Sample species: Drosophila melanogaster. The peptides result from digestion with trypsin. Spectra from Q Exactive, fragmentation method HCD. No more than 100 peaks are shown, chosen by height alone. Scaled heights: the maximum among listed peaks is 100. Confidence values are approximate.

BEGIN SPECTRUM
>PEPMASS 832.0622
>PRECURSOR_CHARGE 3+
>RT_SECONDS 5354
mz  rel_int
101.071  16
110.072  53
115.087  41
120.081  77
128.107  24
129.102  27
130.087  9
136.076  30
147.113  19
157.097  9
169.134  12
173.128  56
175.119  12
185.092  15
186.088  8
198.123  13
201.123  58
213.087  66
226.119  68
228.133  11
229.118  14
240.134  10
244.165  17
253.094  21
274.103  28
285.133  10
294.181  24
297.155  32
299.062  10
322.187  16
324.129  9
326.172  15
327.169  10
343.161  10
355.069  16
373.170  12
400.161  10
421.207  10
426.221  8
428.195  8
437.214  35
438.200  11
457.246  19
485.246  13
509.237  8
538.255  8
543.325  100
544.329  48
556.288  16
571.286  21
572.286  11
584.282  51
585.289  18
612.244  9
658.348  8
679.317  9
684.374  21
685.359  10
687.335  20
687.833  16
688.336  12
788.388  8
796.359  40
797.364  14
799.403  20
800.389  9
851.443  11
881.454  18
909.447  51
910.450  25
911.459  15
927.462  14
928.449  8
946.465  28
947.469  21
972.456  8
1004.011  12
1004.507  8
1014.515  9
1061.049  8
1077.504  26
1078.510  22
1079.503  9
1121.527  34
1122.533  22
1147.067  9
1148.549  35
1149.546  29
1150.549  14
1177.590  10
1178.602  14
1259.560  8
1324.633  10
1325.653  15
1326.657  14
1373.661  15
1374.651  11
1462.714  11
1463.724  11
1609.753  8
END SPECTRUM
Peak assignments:
ion	m/z
y1	147.113
y2	294.181
y3	457.246
y4	571.286
y5	684.374
y6	799.403
y7	946.465
y8	1077.504
y9	1148.549
y11	1373.661
y11^2+	687.335
b3	322.187
b4	437.214
b5	584.282
b7	796.359
b8	909.447
b10	1121.527
y1-H2O	129.102
y1-NH3	130.087
y7-H2O	928.449
y10-NH3	1259.560
a5	556.288
a8	881.454
PQA internal	297.155
AHD internal	324.129
PDL internal	326.172
DIN internal	343.161
HDF internal	400.161
PQAM internal	428.195
PDPQ internal	438.200
PDPQA internal	509.237
immonium Q	101.071
immonium H	110.072
immonium F	120.081
immonium Y	136.076
y4 13C	572.286
b5 13C	585.289
y11^2+ 13C	687.833
y11^2+ 13C2	688.336
b7 13C	797.364
b8 13C	910.450
b8 13C2	911.459
y7 13C	947.469
y8 13C	1078.510
b10 13C	1122.533
y9 13C	1149.546
y9 13C2	1150.549
Assignment: LAHDFPDLPDPQAMFDINYFK
Reliability: secure
Modifications: none; Molecular formula: C117H164N26O33S; Calculated monoisotopic mass: 2493.1675 Da; Precursor error: -1.1 ppm; Observed mass: 2493.165 Da; Order taken from the database: L1-H3, P6-D7, P9-D10, P11-Q12